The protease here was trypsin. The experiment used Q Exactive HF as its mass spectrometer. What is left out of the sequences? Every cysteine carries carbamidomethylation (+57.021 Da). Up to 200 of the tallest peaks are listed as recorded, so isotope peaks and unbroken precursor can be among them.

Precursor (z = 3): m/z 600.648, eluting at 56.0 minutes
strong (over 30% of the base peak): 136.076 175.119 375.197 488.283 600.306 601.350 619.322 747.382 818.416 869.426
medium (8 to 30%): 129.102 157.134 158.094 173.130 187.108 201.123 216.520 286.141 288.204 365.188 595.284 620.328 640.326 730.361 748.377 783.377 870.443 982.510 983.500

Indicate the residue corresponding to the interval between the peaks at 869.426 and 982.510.
Gap 113.084: leucine or isoleucine (L/I), residue mass 113.084.

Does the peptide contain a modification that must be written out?
No reportable modification.

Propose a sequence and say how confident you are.
1) GAIHNFTAGLAQMLAER, probability 99%

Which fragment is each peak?
y1 = 175.12 | y3 = 375.20 | y4 = 488.28 | y5 = 619.32 | y6 = 747.38 | y7 = 818.42 | b6 = 640.33 | b9 = 869.43 | b10 = 982.51 | y1-17 = 158.09 | y6-17 = 730.36 | y6-18^2+ = 365.19 | y5 isotope = 620.33

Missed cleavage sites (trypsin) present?
No, none.

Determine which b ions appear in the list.
b6, b9 and b10.

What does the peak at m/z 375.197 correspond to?
The signal at m/z 375.197 corresponds to y3, namely the last 3 residues (AER), charge 1+.